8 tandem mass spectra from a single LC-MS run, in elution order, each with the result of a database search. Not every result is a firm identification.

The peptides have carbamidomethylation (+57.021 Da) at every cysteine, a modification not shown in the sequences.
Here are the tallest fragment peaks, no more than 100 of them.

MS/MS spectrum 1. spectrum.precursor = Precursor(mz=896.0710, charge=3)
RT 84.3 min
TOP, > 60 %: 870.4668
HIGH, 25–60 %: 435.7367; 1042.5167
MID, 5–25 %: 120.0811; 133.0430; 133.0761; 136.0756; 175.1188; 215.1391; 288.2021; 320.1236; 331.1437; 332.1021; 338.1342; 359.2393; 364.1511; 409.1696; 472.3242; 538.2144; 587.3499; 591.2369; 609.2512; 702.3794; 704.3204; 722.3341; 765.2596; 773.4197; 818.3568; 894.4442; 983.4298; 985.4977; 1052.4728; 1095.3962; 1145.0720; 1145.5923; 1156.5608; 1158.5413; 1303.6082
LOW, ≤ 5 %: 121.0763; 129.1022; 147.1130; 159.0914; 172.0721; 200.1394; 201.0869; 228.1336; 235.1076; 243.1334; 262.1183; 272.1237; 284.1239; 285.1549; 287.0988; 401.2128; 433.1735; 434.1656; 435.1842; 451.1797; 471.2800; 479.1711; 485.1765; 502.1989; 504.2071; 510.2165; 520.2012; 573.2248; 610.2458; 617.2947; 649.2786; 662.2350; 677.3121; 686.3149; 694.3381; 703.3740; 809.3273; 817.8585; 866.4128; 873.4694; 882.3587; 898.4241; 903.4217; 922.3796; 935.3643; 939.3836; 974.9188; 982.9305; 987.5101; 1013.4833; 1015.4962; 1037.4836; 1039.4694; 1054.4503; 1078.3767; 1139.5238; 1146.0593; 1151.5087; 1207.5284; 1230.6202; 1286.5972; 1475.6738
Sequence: SSYAEALCGLCGNFNGDPADDLALR
How sure: 99%
Mods: only the fixed ones
Theoretical neutral mass: 2685.1799 Da
Cleavage: one end was not made by the enzyme
Residues the ladder does not order: S1-Y3, C11-F14
Explained peaks:
mz,ion
120.0811,immonium F
133.0430,immonium C(cam)
136.0756,immonium Y
172.0721,int. GN
175.1188,y1
201.0869,int. AE
235.1076,int. YA
262.1183,int. NF
272.1237,int. AEA
284.1239,int. DPA
287.0988,int. NGD
288.2021,y2
320.1236,b3-18
331.1437,int. LCG
332.1021,int. CGN
338.1342,b3
359.2393,y3
364.1511,int. YAE
409.1696,b4
434.1656,int. FNGD
435.1842,int. YAEA
435.7367,y8^2
451.1797,int. SYAE
472.3242,y4
479.1711,int. CGNF
510.2165,a5
520.2012,b5-18
538.2144,b5
587.3499,y5
591.2369,b6-18
609.2512,b6
694.3381,a7
702.3794,y6
704.3204,b7-18
722.3341,b7
773.4197,y7
817.8585,y15^2
818.3568,y15^2 13C
870.4668,y8
882.3587,b8
939.3836,b9
982.9305,y18^2
983.4298,y18^2 13C
985.4977,y9
1039.4694,y19^2
1042.5167,y10
1052.4728,b10
1139.5238,y21^2
1156.5608,y11
1286.5972,y12-17

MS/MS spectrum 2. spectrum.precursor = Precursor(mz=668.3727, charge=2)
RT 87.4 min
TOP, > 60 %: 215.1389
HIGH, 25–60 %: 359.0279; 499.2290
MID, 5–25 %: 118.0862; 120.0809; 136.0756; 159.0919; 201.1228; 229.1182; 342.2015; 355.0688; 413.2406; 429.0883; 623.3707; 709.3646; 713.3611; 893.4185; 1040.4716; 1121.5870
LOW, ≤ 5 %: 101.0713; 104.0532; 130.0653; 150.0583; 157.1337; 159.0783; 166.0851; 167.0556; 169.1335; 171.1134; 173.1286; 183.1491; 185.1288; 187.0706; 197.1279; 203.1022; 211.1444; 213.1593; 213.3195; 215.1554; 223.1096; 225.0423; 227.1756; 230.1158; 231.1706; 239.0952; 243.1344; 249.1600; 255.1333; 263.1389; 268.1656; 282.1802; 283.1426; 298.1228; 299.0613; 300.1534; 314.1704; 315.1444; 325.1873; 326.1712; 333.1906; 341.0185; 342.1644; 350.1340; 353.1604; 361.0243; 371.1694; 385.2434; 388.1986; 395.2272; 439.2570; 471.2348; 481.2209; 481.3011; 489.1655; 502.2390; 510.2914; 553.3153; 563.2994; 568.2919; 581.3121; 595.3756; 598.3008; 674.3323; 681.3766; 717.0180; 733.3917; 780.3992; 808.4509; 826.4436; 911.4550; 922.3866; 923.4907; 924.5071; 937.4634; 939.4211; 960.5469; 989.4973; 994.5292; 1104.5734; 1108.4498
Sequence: VELAPLPSWQPV
How sure: 99%
Mods: none
Theoretical neutral mass: 1334.7234 Da
Cleavage: one end was not made by the enzyme
Residues the ladder does not order: V1-E2, P7-Q10
Explained peaks:
mz,ion
101.0713,immonium Q
118.0862,y1
157.1337,int. LA-28
159.0919,immonium W
183.1491,int. PL-28
185.1288,int. LA
197.1279,y2-18
201.1228,a2
211.1444,int. PL
215.1389,y2
229.1182,b2
243.1344,int. EL
282.1802,int. LAP
314.1704,int. ELA
315.1444,int. WQ
325.1873,y3-18
326.1712,y3-17
342.2015,b3
353.1604,int. PSW-18
371.1694,int. PSW
385.2434,a4
395.2272,b4-18
413.2406,b4
499.2290,int. PSWQ
510.2914,b5
598.3008,y5-18
623.3707,b6
709.3646,int. PLPSWQ
713.3611,y6
826.4436,y7
923.4907,y8
994.5292,y9
1104.5734,b10-17
1121.5870,b10

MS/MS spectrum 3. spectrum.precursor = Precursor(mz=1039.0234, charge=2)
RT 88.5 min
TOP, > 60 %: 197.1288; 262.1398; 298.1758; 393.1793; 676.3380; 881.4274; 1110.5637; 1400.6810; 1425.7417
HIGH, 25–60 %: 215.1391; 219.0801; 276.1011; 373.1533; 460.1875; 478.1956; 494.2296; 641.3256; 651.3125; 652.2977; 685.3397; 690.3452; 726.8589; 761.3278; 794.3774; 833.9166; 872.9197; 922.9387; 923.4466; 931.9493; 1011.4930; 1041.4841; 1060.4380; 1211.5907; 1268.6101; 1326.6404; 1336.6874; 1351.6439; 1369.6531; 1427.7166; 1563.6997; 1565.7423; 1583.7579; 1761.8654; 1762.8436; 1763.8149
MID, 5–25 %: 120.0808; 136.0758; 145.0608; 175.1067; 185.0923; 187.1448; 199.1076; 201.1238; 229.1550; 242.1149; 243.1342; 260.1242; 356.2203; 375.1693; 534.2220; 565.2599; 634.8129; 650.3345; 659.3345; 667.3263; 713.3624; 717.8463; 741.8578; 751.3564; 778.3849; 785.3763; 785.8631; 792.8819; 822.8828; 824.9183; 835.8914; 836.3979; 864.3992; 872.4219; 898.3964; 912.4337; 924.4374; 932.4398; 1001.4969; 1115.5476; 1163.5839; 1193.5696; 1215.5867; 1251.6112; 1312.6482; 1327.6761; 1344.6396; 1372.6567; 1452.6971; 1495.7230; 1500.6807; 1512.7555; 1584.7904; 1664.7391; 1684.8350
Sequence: LTTPTYGDLNHLVSATMSGV
How sure: 99%
Mods: none
Theoretical neutral mass: 2076.0198 Da
Cleavage: one end was not made by the enzyme
Residues the ladder does not order: L1-T2, P4-Y6, G7-L9, H11-L12, G19-V20
Explained peaks:
mz,ion
136.0758,immonium Y
145.0608,int. SG
175.1067,y2
187.1448,a2
197.1288,b2-18
199.1076,int. TP
215.1391,b2
219.0801,int. MS
242.1149,int. SAT-18
260.1242,int. SAT
262.1398,y3
276.1011,int. MSG
298.1758,b3-18
375.1693,y4-18
393.1793,y4
494.2296,y5
534.2220,int. PTYGD
565.2599,y6
652.2977,y7
659.3345,b6-18
713.3624,b13^2
751.3564,y8
833.9166,b16-18^2
872.4219,y17-18^2
872.9197,y17-17^2
881.4274,y17^2
922.9387,y18-18^2
923.4466,y18-17^2
931.9493,y18^2
1001.4969,y10
1115.5476,y11
1211.5907,y12-17
1326.6404,y13-17
1400.6810,y14
1425.7417,b13
1495.7230,b14-17
1512.7555,b14
1684.8350,b16
1761.8654,y17

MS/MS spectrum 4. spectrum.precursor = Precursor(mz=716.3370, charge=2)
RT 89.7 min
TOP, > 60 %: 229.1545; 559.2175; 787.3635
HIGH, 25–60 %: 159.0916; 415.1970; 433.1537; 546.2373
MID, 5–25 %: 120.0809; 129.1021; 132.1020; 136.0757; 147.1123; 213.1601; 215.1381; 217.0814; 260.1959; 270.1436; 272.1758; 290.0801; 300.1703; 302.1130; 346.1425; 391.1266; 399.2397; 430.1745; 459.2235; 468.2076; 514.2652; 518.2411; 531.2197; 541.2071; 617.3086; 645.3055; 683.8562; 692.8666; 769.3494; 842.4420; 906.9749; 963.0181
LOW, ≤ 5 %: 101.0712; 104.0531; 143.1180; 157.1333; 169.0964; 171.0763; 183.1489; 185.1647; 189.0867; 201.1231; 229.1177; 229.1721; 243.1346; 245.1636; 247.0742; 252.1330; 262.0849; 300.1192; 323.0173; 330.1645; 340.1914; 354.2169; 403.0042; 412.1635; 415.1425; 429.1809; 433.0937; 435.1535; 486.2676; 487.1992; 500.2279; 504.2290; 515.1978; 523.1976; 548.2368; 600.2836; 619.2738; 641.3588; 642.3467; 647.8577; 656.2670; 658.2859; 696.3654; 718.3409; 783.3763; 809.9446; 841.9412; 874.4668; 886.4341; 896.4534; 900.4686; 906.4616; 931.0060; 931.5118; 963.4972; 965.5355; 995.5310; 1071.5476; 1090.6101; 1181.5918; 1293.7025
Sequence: MDWLVPATCEPI
How sure: 99%
Mods: only the fixed ones
Theoretical neutral mass: 1430.6574 Da
Cleavage: one end was not made by the enzyme
Residues the ladder does not order: M1-D2, P6-A7, T8-E10
Explained peaks:
mz,ion
104.0531,immonium M
132.1020,y1
159.0916,immonium W
169.0964,int. PA
185.1647,int. LV-28
213.1601,int. LV
229.1545,y2
247.0742,b2
252.1330,int. PAT-18
262.0849,int. TC
270.1436,int. PAT
272.1758,int. WL-28
290.0801,int. CE
300.1703,int. WL
302.1130,int. DW
391.1266,int. TCE
399.2397,int. WLV
415.1425,b3-18
415.1970,int. DWL
430.1745,int. PATC
433.1537,b3
514.2652,int. DWLV
518.2411,a4
546.2373,b4
559.2175,int. PATCE
617.3086,a5
619.2738,y5
645.3055,b5
656.2670,int. PATCEP
769.3494,y7-18
787.3635,y7
886.4341,y8

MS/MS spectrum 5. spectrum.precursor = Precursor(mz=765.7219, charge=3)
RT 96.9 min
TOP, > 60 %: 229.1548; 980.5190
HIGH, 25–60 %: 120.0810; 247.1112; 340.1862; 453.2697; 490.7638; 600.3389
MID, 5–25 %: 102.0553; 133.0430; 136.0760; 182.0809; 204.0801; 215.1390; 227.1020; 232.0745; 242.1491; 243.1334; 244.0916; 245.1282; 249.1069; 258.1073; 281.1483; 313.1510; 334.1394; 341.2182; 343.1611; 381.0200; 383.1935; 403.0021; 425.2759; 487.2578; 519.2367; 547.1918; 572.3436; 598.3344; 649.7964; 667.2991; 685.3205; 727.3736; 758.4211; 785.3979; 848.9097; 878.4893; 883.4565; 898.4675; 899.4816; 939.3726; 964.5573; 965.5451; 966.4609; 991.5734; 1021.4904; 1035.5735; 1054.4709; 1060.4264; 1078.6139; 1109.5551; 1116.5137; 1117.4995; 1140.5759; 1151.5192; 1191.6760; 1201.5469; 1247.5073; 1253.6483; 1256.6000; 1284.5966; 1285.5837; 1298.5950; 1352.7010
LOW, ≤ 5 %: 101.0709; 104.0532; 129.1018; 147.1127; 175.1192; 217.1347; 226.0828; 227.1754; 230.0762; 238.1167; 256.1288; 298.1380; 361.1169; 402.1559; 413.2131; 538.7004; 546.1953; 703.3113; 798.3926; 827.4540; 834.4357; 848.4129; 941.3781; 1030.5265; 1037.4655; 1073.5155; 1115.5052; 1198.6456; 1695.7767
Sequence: GDQTSTIIQELEPGVEYFIR
How sure: 90%
Mods: none
Theoretical neutral mass: 2294.1430 Da
Cleavage: one end was not made by the enzyme
Residues the ladder does not order: G1-T4, S5-E10, G14-V15, Y17-I19
Explained peaks:
mz,ion
101.0709,immonium Q
102.0553,immonium E
120.0810,immonium F
136.0760,immonium Y
175.1192,y1
340.1862,int. LEP
383.1935,int. EPGV
402.1559,b4
490.7638,y8^2
598.3344,y4
685.3205,b7-18
727.3736,y5
798.3926,b8-18
883.4565,y7
980.5190,y8
1073.5155,b10
1109.5551,y9
1298.5950,b12-17

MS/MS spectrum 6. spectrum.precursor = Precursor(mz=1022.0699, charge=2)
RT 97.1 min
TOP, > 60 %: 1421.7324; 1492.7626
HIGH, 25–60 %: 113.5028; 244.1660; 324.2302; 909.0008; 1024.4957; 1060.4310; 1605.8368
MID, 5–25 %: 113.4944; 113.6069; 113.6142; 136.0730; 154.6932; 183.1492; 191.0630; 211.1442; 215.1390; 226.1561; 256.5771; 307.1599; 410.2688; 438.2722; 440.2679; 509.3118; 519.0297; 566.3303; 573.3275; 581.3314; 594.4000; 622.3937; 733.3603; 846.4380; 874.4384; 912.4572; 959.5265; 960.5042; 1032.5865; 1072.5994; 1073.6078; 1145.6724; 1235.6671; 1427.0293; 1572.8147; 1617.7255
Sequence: GGIPLLAGEYIILCSEIPK
How sure: 99%
Mods: only the fixed ones
Theoretical neutral mass: 2042.1122 Da
Cleavage: one end was not made by the enzyme
Residues the ladder does not order: G1-L5, G8-E9, S15-I17, P18-K19
Explained peaks:
mz,ion
136.0730,immonium Y
183.1492,int. IP-28
211.1442,int. IP
226.1561,y2-18
244.1660,y2
324.2302,int. IPL
438.2722,b5
573.3275,y5
581.3314,int. PLLAGE
594.4000,a7
622.3937,b7
733.3603,y6
846.4380,y7
959.5265,y8
1072.5994,y9
1073.6078,y9 13C
1235.6671,y10
1421.7324,y12
1492.7626,y13
1605.8368,y14

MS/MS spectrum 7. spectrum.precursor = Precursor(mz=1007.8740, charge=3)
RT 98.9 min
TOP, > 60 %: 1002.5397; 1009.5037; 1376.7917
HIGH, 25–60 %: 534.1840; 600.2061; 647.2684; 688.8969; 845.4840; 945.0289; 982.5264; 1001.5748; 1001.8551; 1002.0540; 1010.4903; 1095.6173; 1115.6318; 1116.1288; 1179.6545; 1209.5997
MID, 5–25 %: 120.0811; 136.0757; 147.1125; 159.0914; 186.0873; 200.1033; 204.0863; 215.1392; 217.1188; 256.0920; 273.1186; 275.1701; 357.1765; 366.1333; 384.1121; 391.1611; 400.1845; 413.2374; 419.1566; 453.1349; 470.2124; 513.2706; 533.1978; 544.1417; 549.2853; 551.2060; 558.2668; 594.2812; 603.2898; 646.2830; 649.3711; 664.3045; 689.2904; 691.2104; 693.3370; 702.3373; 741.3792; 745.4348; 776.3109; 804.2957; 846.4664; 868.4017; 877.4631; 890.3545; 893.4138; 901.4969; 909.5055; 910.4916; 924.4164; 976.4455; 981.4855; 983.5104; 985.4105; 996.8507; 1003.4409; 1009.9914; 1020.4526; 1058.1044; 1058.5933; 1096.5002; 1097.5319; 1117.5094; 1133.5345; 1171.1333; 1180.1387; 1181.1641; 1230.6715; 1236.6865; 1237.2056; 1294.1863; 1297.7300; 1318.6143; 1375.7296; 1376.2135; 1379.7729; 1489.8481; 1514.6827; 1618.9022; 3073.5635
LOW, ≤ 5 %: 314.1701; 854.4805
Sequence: QGSYDLQDLLAQAELPAILHTELNLQK
How sure: 99%
Mods: none
Theoretical neutral mass: 3020.5819 Da
Cleavage: one end was not made by the enzyme
Residues the ladder does not order: Q1-G2, Y4-D5, Q12-A13, P16-I18, T21-L25
Explained peaks:
mz,ion
136.0757,immonium Y
147.1125,y1
186.0873,b2
200.1033,int. AQ
256.0920,b3-17
273.1186,b3
275.1701,y2
314.1701,int. AEL
357.1765,int. DLQ
400.1845,int. AQAE
413.2374,int. DLLA
419.1566,b4-17
533.1978,b5-18
534.1840,b5-17
551.2060,b5
646.2830,b6-18
647.2684,b6-17
664.3045,b6
688.8969,y12^2
745.4348,y13^2
845.4840,y7
890.3545,b8-17
909.5055,y16^2
945.0289,y17^2
982.5264,y8
1001.5748,y18^2
1001.8551,parent-18^3
1003.4409,b9-17
1020.4526,b9
1058.1044,y19^2
1095.6173,y9
1115.6318,y20^2
1116.1288,y20^2 13C
1133.5345,b10
1171.1333,y21-17^2
1179.6545,y21^2
1376.7917,y12
1489.8481,y13
1514.6827,b14-18
1618.9022,y14

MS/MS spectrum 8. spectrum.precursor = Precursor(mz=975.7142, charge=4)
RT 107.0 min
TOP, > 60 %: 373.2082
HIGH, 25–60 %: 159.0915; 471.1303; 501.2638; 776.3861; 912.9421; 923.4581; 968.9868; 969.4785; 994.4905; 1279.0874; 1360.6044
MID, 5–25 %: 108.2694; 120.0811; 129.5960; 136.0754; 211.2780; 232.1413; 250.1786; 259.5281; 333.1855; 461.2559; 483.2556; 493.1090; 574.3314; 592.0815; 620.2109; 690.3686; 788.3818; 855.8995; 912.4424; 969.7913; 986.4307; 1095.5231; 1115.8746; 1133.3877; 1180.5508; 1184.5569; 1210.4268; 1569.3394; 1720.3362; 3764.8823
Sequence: AHESAVTGLSLHATGDYLLSSSDDQYWAFSDIQTGR picked at isotope +1
How sure: 65%
Not ruled out: AHESAVTGLSLHATGDYLLSSSDDQ(deam)YWAFSDIQTGR (20%)
Deamidation and a 13C precursor both add about 1 Da.
Explained peaks (top candidate):
mz,ion
120.0811,immonium F
136.0754,immonium Y
159.0915,immonium W
232.1413,y2
333.1855,y3
461.2559,y4
574.3314,y5
776.3861,y7
855.8995,b17^2
912.4424,b18^2
912.9421,b18^2 13C
923.4581,y8
968.9868,b19^2
994.4905,y9

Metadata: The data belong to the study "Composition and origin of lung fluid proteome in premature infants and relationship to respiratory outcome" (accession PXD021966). organism=Homo sapiens. Sample conditions: material: tracheal aspirate; clinical group: intubated premature infant with lung injury. Protein cleavage by trypsin. Acquired on Q Exactive with HCD.